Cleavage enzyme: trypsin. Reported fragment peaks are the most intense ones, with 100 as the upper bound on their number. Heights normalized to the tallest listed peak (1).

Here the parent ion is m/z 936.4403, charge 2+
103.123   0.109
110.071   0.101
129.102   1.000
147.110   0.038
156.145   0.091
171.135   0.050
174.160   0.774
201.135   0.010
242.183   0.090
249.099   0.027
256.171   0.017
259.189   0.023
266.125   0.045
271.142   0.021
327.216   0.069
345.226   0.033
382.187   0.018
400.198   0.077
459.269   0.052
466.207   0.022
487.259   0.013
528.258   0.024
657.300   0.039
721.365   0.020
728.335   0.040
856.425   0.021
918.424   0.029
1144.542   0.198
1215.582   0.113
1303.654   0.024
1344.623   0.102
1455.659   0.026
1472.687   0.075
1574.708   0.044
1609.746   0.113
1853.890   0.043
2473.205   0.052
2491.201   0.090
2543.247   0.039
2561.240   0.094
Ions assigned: 345.226 y3; 459.269 y4; 721.365 y6; 1144.542 y9; 1215.582 y10; 1344.623 y11; 1472.687 y12; 1609.746 y13; 400.198 b3; 528.258 b4; 657.300 b5; 728.335 b6; 327.216 y3-H2O; 1455.659 y12-NH3; 382.187 b3-H2O; 466.207 int. HQEA; 110.071 immonium H
Best hit: YVHQEAPYYFDNGIR
Confidence: confident
Intensity explained: 29%
Bond coverage: 8 of 14
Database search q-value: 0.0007